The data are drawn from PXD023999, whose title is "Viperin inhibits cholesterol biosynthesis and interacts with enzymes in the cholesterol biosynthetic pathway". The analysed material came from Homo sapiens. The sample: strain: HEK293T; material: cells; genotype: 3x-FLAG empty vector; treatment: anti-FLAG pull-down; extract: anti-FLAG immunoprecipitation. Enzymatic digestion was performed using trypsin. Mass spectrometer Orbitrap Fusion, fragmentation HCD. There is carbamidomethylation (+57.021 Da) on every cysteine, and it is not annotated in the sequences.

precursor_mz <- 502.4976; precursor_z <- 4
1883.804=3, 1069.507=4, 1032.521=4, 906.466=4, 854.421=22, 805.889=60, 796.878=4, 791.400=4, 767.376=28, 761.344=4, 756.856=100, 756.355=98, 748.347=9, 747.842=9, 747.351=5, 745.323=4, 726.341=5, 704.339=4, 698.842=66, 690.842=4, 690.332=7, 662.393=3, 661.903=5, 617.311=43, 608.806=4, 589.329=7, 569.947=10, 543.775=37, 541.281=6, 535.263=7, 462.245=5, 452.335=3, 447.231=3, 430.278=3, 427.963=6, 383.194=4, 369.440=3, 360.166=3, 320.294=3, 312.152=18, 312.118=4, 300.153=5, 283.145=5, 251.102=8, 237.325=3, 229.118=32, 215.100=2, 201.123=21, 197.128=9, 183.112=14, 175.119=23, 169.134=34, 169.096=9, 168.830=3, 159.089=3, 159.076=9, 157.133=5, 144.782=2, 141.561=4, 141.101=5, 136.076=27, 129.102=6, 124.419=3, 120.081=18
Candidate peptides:
1. LDAPVDYFYRPETQHR: 0.99
Molecular formula: C91H131N25O27
Calculated mass: 2005.9646 Da
Intensity explained: 81%
Backbone bonds with an ion: 11 of 15
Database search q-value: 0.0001
Protein's organism: Homo sapiens
Neutral mass: 2005.961 Da
Annotation:
1883.804=3 [n/a], 1069.507=4 [y8-17], 1032.521=4 [n/a], 906.466=4 [n/a], 854.421=22 [y13^2], 805.889=60 [y12^2], 796.878=4 [y12-18^2], 791.400=4 [n/a], 767.376=28 [y6], 761.344=4 [n/a], 756.856=100 [y11^2 M+1], 756.355=98 [y11^2], 748.347=9 [y11-17^2 M+1], 747.842=9 [y11-17^2], 747.351=5 [y11-18^2], 745.323=4 [n/a], 726.341=5 [n/a], 704.339=4 [n/a], 698.842=66 [y10^2], 690.842=4 [n/a], 690.332=7 [y10-17^2], 662.393=3 [n/a], 661.903=5 [n/a], 617.311=43 [y9^2], 608.806=4 [n/a], 589.329=7 [n/a], 569.947=10 [y13^3], 543.775=37 [y8^2], 541.281=6 [y4], 535.263=7 [y8-17^2], 462.245=5 [y7^2], 452.335=3 [n/a], 447.231=3 [n/a], 430.278=3 [n/a], 427.963=6 [n/a], 383.194=4 [internal DAPV], 369.440=3 [n/a], 360.166=3 [n/a], 320.294=3 [n/a], 312.152=18 [n/a], 312.118=4 [n/a], 300.153=5 [b3], 283.145=5 [n/a], 251.102=8 [n/a], 237.325=3 [n/a], 229.118=32 [b2], 215.100=2 [internal VD], 201.123=21 [a2], 197.128=9 [internal PV], 183.112=14 [n/a], 175.119=23 [y1], 169.134=34 [internal PV-28], 169.096=9 [internal AP], 168.830=3 [n/a], 159.089=3 [n/a], 159.076=9 [n/a], 157.133=5 [n/a], 144.782=2 [n/a], 141.561=4 [n/a], 141.101=5 [internal AP-28], 136.076=27 [imm. Y], 129.102=6 [n/a], 124.419=3 [n/a], 120.081=18 [imm. F]